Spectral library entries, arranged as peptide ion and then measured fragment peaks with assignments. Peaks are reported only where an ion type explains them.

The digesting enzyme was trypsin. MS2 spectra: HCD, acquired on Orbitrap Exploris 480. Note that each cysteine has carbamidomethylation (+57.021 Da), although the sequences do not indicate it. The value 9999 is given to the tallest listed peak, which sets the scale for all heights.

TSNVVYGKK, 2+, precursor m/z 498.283
129.102 [9999] "y(1)-H2O"
130.086 [3257] "y(1)-NH3"
136.075 [5126] "imm Y"
147.112 [4397] "y(1)"
161.092 [2644] "a(2)"
171.076 [814] "b(2)-H2O"
186.123 [2009] "internal GK"
189.087 [1648] "b(2)"
202.082 [929] "internal SN"
303.130 [998] "b(3)"
332.228 [1503] "y(3)"
349.185 [693] "internal YGK"
495.291 [1876] "y(4)"
594.359 [2649] "y(5)"
693.424 [1030] "y(6)"
807.473 [2085] "y(7)"
894.509 [991] "y(8)"
Probability correct: 90%

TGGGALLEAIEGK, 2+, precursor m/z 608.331
129.101 [4500] "y(1)-H2O"
131.080 [5221] "a(2)"
147.111 [2319] "y(1)"
159.075 [8514] "b(2)"
186.086 [1901] "internal GGA"
204.133 [6189] "y(2)"
215.138 [2859] "internal LE-CO"
216.096 [2880] "b(3)"
243.106 [1933] "internal GGGA"
243.132 [5094] "internal LE"
273.118 [2991] "b(4)"
314.168 [3023] "internal LEA"
315.164 [4071] "y(3)-H2O"
316.160 [3006] "a(5)"
326.141 [3790] "b(5)-H2O"
333.174 [6044] "y(3)"
344.153 [4639] "b(5)"
427.253 [2540] "internal ALLE"
439.226 [2537] "b(6)-H2O"
446.257 [3230] "y(4)"
457.235 [1911] "b(6)"
517.294 [5488] "y(5)"
646.336 [7195] "y(6)"
759.417 [9999] "y(7)"
872.501 [7455] "y(8)"
943.539 [1794] "y(9)"
1000.562 [1889] "y(10)"
1057.580 [3307] "y(11)"
1114.605 [1936] "y(12)"
Probability correct: 99%

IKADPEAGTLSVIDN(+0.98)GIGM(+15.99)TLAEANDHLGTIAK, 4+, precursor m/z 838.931
129.102 [9999] "y(1)-H2O"
147.112 [4097] "y(1)"
187.107 [2332] "internal SV"
201.122 [5665] "y(2)-NH3"
215.139 [2519] "internal TL"
218.149 [3351] "y(2)"
228.133 [2466] "internal GIG"
229.117 [3989] "internal ID"
428.246 [2635] "b(4)"
489.301 [2840] "y(5)"
533.282 [3846] "b(11)-H2O++"
542.280 [2587] "b(11)++"
797.409 [2242] "y(16)-CH4SO++"
829.407 [3429] "y(16)++"
829.915 [4396] "y(16)++ iso1"
865.426 [2536] "b(9)-H2O"
883.449 [4223] "b(9)"
914.456 [3419] "y(18)++"
968.506 [2775] "y(9)"
971.974 [2221] "y(19)++"
972.474 [3853] "y(19)++ iso1"
996.522 [2777] "b(10)"
1020.483 [2784] "y(20)-H2O++"
1029.490 [4775] "y(20)++"
1039.550 [5091] "y(10)"
1065.551 [6119] "b(11)-H2O"
1083.561 [3122] "b(11)"
1168.581 [5786] "y(11)"
1182.627 [5260] "b(12)"
1239.627 [7581] "y(12)"
1352.705 [2555] "y(13)"
1453.749 [2632] "y(14)"
Probability correct: 98%